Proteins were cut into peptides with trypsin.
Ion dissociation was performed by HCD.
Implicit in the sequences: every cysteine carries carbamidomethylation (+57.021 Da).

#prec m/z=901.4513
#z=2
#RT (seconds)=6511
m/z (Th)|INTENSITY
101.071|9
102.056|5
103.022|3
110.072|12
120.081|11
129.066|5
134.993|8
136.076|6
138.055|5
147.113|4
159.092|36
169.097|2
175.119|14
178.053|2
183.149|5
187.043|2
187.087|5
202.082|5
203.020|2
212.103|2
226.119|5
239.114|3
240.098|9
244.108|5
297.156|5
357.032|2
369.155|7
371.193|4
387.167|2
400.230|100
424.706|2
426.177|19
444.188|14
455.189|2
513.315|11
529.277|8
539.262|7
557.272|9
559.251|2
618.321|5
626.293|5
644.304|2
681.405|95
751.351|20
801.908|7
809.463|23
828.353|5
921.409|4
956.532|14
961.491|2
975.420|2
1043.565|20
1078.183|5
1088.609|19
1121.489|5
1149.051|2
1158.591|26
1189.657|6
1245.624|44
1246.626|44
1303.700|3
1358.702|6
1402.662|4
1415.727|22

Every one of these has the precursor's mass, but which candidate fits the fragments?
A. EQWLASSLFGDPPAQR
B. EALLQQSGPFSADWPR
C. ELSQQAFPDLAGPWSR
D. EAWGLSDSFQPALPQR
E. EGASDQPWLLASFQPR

Chosen: D (EAWGLSDSFQPALPQR).

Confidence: 99%
Explained peaks: 101.07: imm(Q), 102.06: a1, 120.08: imm(F), 159.09: imm(W), 169.10: int. PA, 175.12: y1, 226.12: int. QP, 244.11: int. WG, 297.16: int. QPA, 369.16: b3-H2O, 387.17: b3, 400.23: y3, 426.18: b4-H2O, 444.19: b4, 513.32: y4, 529.28: a5, 539.26: b5-H2O, 557.27: b5, 626.29: b6-H2O, 644.30: b6, 681.41: y6, 809.46: y7, 828.35: b8-H2O, 956.53: y8, 975.42: b9-H2O, 1043.57: y9, 1121.49: b10, 1158.59: y10, 1245.62: y11, 1246.63: y11 isotope, 1358.70: y12, 1402.66: b13, 1415.73: y13